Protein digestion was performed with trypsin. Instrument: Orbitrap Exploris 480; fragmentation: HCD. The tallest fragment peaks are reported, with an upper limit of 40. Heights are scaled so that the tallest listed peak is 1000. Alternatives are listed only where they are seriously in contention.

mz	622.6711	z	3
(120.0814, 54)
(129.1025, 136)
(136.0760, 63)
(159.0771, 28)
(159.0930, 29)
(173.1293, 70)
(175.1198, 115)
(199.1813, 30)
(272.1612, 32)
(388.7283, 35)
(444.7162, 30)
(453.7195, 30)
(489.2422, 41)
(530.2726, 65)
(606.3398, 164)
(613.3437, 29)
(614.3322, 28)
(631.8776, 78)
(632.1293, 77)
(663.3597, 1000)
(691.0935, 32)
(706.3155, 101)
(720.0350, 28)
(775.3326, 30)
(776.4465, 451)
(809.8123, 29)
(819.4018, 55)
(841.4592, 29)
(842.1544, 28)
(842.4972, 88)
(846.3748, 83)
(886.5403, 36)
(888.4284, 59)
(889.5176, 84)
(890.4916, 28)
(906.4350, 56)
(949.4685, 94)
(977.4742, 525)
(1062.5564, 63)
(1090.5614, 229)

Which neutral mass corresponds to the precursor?
That works out to 1864.991 Da: (m/z − 1.00728) × 3.

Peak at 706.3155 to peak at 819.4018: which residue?
The gap equals 113.0863 and corresponds to leucine or isoleucine (L/I), which has a residue mass of 113.0841.

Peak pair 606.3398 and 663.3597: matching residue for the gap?
The difference is 57.0199, which corresponds to glycine (G), residue mass 57.0215.

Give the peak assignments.
Imm-F	120.08
Imm-Y	136.08
internal SA	159.08
y1	175.12
internal ISA	272.16
y7(2+)	388.73
b8-H2O(2+)	444.72
b8(2+)	453.72
b9(2+)	489.24
y5	606.34
y6	663.36
b6	706.32
y7	776.45
b7	819.40
b8-H2O	888.43
y8	889.52
b8	906.44
b9	977.47
a10	1062.56
b10	1090.56

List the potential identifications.
  GYRAEEISAILGGNFLR (very high)

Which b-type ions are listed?
b6, b7, b8, b9 and b10.